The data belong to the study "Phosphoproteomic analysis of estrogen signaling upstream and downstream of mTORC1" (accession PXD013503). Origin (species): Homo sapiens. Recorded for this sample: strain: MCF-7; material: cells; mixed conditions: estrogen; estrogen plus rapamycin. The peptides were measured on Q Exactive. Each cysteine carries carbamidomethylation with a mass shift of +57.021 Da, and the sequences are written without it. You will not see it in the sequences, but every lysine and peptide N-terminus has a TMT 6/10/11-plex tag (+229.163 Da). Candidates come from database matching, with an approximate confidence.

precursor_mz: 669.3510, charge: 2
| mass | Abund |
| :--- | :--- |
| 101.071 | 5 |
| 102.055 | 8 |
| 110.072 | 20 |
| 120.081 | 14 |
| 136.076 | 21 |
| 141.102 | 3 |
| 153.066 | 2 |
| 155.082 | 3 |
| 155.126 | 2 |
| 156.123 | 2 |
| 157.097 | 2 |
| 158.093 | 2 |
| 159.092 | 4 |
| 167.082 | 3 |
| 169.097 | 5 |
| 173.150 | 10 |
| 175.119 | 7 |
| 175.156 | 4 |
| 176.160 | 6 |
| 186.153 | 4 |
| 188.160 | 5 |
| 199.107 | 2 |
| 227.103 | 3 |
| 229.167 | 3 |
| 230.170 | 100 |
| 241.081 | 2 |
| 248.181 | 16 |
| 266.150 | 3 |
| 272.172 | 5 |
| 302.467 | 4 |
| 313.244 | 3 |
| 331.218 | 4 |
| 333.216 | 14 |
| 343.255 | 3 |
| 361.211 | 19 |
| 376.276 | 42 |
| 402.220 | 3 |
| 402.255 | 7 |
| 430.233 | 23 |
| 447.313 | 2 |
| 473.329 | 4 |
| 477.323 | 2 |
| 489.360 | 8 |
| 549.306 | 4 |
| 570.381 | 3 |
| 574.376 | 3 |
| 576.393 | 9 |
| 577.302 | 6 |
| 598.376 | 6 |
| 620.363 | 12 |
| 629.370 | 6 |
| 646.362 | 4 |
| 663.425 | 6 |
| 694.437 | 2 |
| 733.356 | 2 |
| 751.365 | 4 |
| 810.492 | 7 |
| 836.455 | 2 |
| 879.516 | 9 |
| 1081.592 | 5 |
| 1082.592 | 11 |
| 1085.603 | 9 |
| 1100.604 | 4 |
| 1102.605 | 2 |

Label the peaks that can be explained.
376.276: y(1), 489.360: y(2), 576.393: y(3), 663.425: y(4), 810.492: y(5), 361.211: b(1), 879.516: y(6)-H3PO4, 430.233: b(2)-H3PO4, 577.302: b(3)-H3PO4, 751.365: b(5)-H3PO4, 333.216: a(1), 620.363: precursor-H3PO4 2+, 120.081: immonium F, 230.170: cleaved tag

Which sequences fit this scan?
MS[Phospho]FSSLK - 99%

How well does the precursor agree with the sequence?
+0.5 ppm, based on a calculated m/z of 669.3507.